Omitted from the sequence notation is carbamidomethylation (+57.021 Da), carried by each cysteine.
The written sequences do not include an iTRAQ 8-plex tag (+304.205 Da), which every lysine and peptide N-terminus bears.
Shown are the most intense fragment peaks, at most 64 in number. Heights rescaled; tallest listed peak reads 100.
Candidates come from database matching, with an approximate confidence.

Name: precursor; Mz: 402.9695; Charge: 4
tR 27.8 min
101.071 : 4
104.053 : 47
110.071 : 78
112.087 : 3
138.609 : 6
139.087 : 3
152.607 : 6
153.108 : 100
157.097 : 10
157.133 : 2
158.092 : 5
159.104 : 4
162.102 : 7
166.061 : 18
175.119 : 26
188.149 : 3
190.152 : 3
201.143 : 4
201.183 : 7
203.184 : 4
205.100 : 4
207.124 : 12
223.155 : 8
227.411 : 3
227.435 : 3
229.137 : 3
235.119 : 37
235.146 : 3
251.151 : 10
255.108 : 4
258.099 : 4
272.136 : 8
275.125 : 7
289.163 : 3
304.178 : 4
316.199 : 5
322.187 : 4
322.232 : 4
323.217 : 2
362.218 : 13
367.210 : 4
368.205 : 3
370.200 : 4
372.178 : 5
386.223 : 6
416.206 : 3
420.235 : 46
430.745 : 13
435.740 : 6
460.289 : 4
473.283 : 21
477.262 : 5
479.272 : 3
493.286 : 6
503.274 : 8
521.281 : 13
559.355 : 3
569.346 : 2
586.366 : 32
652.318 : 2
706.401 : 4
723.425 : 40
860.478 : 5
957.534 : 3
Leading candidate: DTMPHHLALNR
Chance of being right: 99%
Other possibilities: none in contention
Modified residues: only the fixed ones; Formula: C62[13C]7H113N22[15N]O19S; Intensity explained: 64%; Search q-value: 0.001; Source protein: Microtubule associated protein 1B (MAP1B, A0A452EI94); Residues: 1839-1849; Species: Capra hircus; Cleavage: one end was not made by the enzyme; Residues the ladder does not order: A8-L9
What each peak is: 175.119 is y1 | 289.163 is y2 | 473.283 is y4 | 586.366 is y5 | 723.425 is y6 | 362.218 is y6^2 | 860.478 is y7 | 430.745 is y7^2 | 957.534 is y8 | 479.272 is y8^2 | 420.235 is b1 | 521.281 is b2 | 652.318 is b3 | 158.092 is y1-NH3 | 272.136 is y2-NH3 | 569.346 is y5-NH3 | 706.401 is y6-NH3 | 503.274 is b2-H2O | 493.286 is a2 | 207.124 is internal PH-CO | 223.155 is internal HL-CO | 235.119 is internal PH | 251.151 is internal HL | 275.125 is internal HH | 322.187 is internal HLA | 372.178 is internal PHH | 104.053 is M immonium | 110.071 is H immonium | 112.087 is R-NH3 immonium

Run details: Derived from Capra hircus. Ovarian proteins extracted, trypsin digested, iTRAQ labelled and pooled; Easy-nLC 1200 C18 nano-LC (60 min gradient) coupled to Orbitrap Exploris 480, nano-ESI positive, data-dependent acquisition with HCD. The sample: strain: Anhui white goat; material: ovary; itraq mix: prepubertal and pubertal ovaries. Digestion of the proteins employed trypsin.